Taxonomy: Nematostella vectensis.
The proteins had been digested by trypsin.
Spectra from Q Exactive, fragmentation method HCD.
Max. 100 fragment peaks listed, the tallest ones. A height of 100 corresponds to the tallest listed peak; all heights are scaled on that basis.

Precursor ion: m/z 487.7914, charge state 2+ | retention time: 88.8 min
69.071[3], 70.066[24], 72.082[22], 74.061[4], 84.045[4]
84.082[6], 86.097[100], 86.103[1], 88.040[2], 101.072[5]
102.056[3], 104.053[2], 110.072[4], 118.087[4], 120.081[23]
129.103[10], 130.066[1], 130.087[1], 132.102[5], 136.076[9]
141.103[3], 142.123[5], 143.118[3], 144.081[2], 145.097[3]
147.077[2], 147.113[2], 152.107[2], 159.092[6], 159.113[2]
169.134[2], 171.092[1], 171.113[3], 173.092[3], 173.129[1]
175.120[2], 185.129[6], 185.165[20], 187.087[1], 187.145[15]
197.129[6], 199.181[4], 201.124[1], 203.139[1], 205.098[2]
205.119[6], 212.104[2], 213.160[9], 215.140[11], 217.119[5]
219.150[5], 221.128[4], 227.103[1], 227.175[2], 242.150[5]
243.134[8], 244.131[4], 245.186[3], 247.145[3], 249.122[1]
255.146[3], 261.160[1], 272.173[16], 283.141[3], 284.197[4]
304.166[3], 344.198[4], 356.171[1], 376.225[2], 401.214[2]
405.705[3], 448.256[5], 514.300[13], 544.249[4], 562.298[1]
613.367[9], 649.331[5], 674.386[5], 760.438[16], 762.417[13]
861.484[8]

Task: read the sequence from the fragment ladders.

In neutral form, the 2+ precursor at m/z 487.7914 has a mass of 973.568 Da.

y ions read from the C-terminal end; the starting point is water plus a proton (19.018):
y1 175.120: +156.102 = R
y2 272.173: +97.053 = P
y3 401.214: +129.041 = E
y4 514.300: +113.086 = L/I
y5 613.367: +99.067 = V
y6 760.438: +147.071 = F
y7 861.484: +101.046 = T
End of the y ladder to MH+: 113.09 = L/I

Answer: the peptide is ITFVLEPR, with calculated mass 973.560 Da. These steps cannot tell L from I.

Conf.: secure, 99%
Explained peaks:
m/z 70.066: Imm-P
m/z 72.082: Imm-V
m/z 74.061: Imm-T
m/z 84.045: Imm-E-18
m/z 86.097: Imm-L/I
m/z 102.056: Imm-E
m/z 120.081: Imm-F
m/z 175.120: y1
m/z 185.165: int. VL-28
m/z 187.145: a2
m/z 197.129: b2-18
m/z 213.160: int. VL
m/z 215.140: b2
m/z 219.150: int. FV-28
m/z 221.128: int. TF-28
m/z 227.103: int. EP
m/z 243.134: int. LE
m/z 247.145: int. FV
m/z 249.122: int. TF
m/z 255.146: y2-17
m/z 272.173: y2
m/z 344.198: b3-18
m/z 401.214: y3
m/z 514.300: y4
m/z 613.367: y5
m/z 760.438: y6
m/z 861.484: y7